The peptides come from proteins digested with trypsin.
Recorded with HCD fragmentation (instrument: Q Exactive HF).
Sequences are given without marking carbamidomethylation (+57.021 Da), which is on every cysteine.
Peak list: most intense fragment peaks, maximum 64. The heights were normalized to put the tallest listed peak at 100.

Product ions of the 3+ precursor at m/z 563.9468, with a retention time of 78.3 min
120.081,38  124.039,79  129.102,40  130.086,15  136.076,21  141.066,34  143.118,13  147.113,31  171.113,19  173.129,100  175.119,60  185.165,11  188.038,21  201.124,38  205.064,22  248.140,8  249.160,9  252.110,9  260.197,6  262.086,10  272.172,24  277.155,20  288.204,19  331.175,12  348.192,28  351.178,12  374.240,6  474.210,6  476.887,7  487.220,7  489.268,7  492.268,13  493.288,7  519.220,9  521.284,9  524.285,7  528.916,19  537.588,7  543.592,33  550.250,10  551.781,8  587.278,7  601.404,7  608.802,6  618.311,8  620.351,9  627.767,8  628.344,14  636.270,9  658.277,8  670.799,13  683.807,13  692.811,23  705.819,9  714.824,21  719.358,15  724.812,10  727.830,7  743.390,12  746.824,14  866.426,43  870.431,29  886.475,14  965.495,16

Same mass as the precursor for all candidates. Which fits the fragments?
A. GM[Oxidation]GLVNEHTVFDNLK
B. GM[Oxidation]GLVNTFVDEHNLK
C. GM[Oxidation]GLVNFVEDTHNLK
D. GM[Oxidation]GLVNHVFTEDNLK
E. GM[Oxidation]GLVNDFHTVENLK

D.

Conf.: 99%
Labelled peaks: [(120.08, "F immonium"), (129.10, "y1-H2O"), (130.09, "y1-NH3"), (141.07, "b2-CH4SO"), (147.11, "y1"), (205.06, "b2"), (260.20, "y2"), (262.09, "b3"), (348.19, "internal-VFT"), (351.18, "y6-H2O^2+"), (374.24, "y3"), (489.27, "y4"), (524.29, "b6-CH4SO"), (551.78, "y9^2+"), (608.80, "y10^2+"), (618.31, "y5"), (719.36, "y6"), (743.39, "y13^2+"), (866.43, "y7"), (965.50, "y8")]